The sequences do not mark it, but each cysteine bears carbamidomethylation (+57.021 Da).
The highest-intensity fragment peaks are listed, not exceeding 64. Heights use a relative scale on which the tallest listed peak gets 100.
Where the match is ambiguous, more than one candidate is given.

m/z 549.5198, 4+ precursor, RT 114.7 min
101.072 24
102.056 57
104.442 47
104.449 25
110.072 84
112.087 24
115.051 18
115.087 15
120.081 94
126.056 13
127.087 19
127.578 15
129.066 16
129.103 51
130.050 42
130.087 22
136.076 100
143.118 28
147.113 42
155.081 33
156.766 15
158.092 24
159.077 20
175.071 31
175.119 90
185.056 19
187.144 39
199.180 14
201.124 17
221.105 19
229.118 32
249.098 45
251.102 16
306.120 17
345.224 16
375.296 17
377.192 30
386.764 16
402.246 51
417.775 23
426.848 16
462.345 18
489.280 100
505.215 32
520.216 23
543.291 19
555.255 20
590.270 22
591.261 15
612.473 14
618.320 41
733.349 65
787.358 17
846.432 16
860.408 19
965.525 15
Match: [-17.0265]-QHGVDAHSHGVAAVLDESGAVR
P(correct): 99%
Other possibilities: -
Modifications: cyclisation to pyroglutamate on the N-terminus | Formula: C92H143N31O32 | Mass error: -0.7 ppm | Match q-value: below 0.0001 | From protein: N-acylglucosamine 2-epimerase (L490_2929, A0ABR4RCN5) | Residues: 320-341 | Order not fixed by the main ion series: Q1-H2, V4-D5, A6-G10, V11-A12, A13-V14, A20-V21
Peak identities:
mz,ion
101.072,Q immonium
102.056,E immonium
110.072,H immonium
112.087,R-NH3 immonium
158.092,y1-NH3
175.119,y1
221.105,a2
249.098,b2
306.120,b3
345.224,y3
402.246,y4
489.280,y5
505.215,b10++
520.216,b5
590.270,b12++
618.320,y6
733.349,y7
846.432,y8

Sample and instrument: Material from Bordetella bronchiseptica was analysed. Sample conditions: material: cells; medium: Stainer-Scholte medium. Enzyme used for proteolysis: trypsin. Instrument of acquisition: Q Exactive.